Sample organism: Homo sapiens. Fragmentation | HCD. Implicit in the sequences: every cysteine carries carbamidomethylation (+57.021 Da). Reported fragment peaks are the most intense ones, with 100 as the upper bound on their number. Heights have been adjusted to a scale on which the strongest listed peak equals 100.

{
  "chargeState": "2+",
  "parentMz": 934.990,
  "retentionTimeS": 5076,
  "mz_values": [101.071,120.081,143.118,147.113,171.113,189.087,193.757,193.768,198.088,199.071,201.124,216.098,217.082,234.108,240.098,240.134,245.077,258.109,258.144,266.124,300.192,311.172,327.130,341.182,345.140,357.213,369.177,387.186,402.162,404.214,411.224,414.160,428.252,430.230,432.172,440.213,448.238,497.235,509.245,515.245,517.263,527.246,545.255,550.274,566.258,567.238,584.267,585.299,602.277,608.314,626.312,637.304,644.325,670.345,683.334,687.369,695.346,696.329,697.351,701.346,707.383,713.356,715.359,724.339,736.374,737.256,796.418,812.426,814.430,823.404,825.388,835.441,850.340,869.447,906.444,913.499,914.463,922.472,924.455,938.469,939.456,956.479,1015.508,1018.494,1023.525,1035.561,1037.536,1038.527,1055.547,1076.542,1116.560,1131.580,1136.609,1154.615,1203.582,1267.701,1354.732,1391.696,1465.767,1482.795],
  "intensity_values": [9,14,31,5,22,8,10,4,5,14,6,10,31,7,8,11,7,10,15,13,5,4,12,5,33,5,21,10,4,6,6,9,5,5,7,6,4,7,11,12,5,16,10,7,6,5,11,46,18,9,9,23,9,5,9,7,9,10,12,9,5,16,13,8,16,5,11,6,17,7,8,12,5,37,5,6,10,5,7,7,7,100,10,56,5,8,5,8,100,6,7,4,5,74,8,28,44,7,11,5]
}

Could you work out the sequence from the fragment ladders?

The precursor m/z of 934.990 at charge 2+ translates to a neutral mass of 1867.965 Da.

y series from the C-terminal end, starting value H2O + H+ (19.018):
y ion 448.238: +429.220 = a gap that this step does not resolve
y ion 585.299: +137.061 = H
y ion 713.356: +128.057 = Q
y ion 812.426: +99.070 = V
y ion 869.447: +57.021 = G
y ion 956.479: +87.032 = S
y ion 1055.547: +99.068 = V
y ion 1154.615: +99.068 = V
y ion 1267.701: +113.086 = L/I
y ion 1354.732: +87.031 = S
y ion 1482.795: +128.063 = Q
Mass difference, last y ion to MH+: 386.18 = a gap that this step does not resolve

b ladder as read from the N-terminus, with a proton (1.007) as the base:
b2 171.113: +170.106 = perhaps A + V, or G + L/I (order unknown)
b3 258.144: +87.031 = S
b4 387.186: +129.042 = E
b5 515.245: +128.059 = Q
b6 602.277: +87.032 = S
b7 715.359: +113.082 = L/I
b8 814.430: +99.071 = V
b9 913.499: +99.069 = V

These singly charged ions give only part of the sequence: <gap 170.106>SEQSLVVSGVQH<gap 429.220>. Leu and Ile weigh the same, so both are written L.

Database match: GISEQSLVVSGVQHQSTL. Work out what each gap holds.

GI accounts for the 170.106 gap (calc. 170.106).
QSTL accounts for the 429.220 gap (calc. 429.222).
Whole peptide: calculated 1867.964 Da, measured 1867.965.

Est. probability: 99%
Explained peaks: y4 (448.24), y5 (585.30), y6 (713.36), y7 (812.43), y8 (869.45), y9 (956.48), y10 (1055.55), y11 (1154.62), y12 (1267.70), y13 (1354.73), y14 (1482.80), b2 (171.11), b3 (258.14), b4 (387.19), b5 (515.25), b6 (602.28), b7 (715.36), b8 (814.43), b9 (913.50), y4-H2O (430.23), y6-H2O (695.35), y6-NH3 (696.33), y9-H2O (938.47), y9-NH3 (939.46), y10-H2O (1037.54), y10-NH3 (1038.53), y11-H2O (1136.61), y14-NH3 (1465.77), b3-H2O (240.13), b4-H2O (369.18), b5-H2O (497.24), b6-H2O (584.27), b7-H2O (697.35), b8-H2O (796.42), a2 (143.12), a7 (687.37), int(ST) (189.09), int(QS-H2O) (198.09), int(SE-H2O) (199.07), int(IS) (201.12), int(QS) (216.10), int(SE) (217.08), int(EQ-H2O) (240.10), int(EQ) (258.11), int(QH) (266.12), int(SLV) (300.19), int(SEQ-H2O) (327.13), int(SEQ) (345.14), int(QSLV) (428.25), int(SEQS) (432.17), imm Q (101.07)
Probable co-eluting peptide: SCDNPYIPNGDYSPLR, charge 2, m/z 934.42; its peaks: b6 (737.26), b7 (850.34), y9 (1018.49), y10 (1131.58), y12 (1391.70)